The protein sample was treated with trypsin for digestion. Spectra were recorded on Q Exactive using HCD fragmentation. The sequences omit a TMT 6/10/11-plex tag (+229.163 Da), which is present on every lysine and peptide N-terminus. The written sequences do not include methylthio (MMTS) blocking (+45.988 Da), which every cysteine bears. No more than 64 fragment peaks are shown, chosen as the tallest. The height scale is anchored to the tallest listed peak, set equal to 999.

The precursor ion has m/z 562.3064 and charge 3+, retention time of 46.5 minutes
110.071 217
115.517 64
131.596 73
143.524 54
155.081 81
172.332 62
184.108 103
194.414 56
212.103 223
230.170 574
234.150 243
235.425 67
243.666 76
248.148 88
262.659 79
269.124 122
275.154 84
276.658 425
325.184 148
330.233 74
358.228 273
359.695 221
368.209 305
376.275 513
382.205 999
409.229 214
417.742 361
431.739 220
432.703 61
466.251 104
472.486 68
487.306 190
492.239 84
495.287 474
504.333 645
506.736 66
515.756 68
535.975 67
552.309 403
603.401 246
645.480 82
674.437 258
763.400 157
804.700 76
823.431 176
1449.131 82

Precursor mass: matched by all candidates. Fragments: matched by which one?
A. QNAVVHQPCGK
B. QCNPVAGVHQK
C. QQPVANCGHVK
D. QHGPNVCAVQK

Choice D, QHGPNVCAVQK. Matching the b and y ions to the spectrum gives 3 for A, 3 for B, 2 for C and 14 for D.

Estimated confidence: confident
Peak annotations:
y1 +K	376.28
y2 +Q	504.33
y3 +V	603.40
y4 +A	674.44
y5 +C	823.43
b1 +Q	358.23
b2 +H	495.29
b2^2	248.15
b3 +G	552.31
b3^2	276.66
b4^2 +P	325.18
b5 +N	763.40
b5^2	382.21
b6^2 +V	431.74
y2-17	487.31
a1	330.23
internal GP	155.08
internal PN-28	184.11
internal PN	212.10
internal GPN	269.12
Imm-H	110.07
intact tag	230.17